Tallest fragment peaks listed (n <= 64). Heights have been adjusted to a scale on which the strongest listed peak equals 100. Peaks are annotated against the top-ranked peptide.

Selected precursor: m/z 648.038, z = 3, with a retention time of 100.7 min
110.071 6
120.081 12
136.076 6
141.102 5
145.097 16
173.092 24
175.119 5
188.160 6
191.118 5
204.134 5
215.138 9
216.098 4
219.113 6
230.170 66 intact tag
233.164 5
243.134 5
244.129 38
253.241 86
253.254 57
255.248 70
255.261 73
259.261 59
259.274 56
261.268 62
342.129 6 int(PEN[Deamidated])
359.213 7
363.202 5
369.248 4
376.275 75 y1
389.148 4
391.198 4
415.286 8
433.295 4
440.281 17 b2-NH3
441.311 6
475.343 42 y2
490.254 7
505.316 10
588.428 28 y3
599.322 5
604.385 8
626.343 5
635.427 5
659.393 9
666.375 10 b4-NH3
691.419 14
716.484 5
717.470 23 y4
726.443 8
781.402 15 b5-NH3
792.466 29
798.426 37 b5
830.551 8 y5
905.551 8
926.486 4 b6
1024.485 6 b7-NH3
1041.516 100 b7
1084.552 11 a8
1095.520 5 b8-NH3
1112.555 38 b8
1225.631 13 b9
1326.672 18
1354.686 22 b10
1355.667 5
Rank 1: [TMT6plex]-ARPEN[Deamidated]QDALEIVK[TMT6plex]
Posterior probability: 98%
Formula: C79[13C]8H146N20[15N]2O27
Theoretical neutral mass: 1941.0937 Da
Bonds covered: 8 of 12
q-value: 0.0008
Species: Mytilus galloprovincialis
Observed mass: 1941.092 Da
Order not shown by the fragments: A1-N5

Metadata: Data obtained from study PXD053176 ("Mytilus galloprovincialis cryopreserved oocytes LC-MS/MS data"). The biological material was derived from Mytilus galloprovincialis. Sample conditions: material: oocytes; multiplexed conditions: seawater control, DMSO 1.5 M, ethylene glycol 1.5 M, each cryoprotectant with flash freezing or monitored slow freezing; fraction: 3. Peptides were generated by digestion with trypsin. MS used: LTQ Orbitrap Elite.